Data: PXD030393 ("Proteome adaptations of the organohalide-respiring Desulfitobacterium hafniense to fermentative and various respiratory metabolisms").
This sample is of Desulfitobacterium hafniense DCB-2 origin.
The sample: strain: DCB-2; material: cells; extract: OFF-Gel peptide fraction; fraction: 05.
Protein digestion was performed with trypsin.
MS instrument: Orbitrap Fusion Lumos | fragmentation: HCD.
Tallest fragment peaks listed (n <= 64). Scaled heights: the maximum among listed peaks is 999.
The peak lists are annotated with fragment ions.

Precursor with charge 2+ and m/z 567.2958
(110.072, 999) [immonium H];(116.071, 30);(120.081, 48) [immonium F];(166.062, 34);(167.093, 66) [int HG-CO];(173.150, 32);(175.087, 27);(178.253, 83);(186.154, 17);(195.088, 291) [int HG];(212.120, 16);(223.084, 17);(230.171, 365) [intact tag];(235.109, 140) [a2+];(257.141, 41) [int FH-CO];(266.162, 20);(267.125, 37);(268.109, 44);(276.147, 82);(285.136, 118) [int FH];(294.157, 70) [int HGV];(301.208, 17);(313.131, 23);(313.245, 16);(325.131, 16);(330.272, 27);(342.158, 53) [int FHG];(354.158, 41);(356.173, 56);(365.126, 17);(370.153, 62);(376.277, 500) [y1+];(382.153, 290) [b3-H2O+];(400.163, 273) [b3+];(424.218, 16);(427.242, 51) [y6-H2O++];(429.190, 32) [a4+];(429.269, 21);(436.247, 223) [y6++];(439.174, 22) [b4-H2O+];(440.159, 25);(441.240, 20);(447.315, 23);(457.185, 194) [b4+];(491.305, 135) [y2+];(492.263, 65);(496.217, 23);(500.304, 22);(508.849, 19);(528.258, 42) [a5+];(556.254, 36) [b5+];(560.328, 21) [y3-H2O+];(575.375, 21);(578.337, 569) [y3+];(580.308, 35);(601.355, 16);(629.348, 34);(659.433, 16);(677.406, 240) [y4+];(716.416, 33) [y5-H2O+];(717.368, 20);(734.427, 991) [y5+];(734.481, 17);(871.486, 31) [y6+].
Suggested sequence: DFHGVSDK[+229.1629]
Estimated probability: 99%
Elemental formula: C47[13C]4H77N12[15N]O16
Mass error: +4.8 ppm
Matched intensity: 84%
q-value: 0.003
Protein match: Large ribosomal subunit protein uL5 (rplE, B8G1X8)
Residues the ladder does not order: D1-F2